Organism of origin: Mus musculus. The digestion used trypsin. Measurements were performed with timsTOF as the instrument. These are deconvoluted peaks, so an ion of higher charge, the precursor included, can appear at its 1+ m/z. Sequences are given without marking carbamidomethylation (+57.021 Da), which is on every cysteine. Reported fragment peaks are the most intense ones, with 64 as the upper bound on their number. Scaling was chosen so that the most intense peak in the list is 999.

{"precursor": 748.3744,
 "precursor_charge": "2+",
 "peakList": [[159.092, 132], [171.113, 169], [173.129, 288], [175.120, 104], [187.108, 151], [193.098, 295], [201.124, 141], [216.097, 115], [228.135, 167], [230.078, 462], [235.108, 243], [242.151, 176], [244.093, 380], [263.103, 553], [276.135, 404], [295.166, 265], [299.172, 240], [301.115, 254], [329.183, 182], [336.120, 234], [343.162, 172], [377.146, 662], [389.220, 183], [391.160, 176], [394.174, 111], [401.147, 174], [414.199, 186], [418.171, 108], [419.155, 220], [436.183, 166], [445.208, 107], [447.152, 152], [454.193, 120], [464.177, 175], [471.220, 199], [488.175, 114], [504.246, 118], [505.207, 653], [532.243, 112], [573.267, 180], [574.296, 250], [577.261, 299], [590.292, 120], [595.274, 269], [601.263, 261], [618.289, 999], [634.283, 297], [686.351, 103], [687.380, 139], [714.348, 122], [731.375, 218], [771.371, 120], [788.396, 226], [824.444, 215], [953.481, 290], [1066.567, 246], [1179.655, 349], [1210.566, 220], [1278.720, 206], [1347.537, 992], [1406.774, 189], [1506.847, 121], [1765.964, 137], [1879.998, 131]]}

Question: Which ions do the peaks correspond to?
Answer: y2 at 295.17, y5 at 595.27, b2 at 230.08, b3 at 377.15, b4 at 505.21, b5 at 618.29, b6 at 731.38, b7 at 788.40, y5-H2O at 577.26, b4-NH3 at 488.18, b5-NH3 at 601.26, b6-NH3 at 714.35, b7-NH3 at 771.37, a5 at 590.29, int. GIQ at 299.17, int. QDG at 301.12, int. DGY at 336.12, int. FQL at 389.22, int. DFQ at 391.16, int. GIQD at 414.20, int. QDGY at 464.18, int. DFQL at 504.25

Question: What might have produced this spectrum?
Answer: NDFQLIGIQDGYL (almost certain)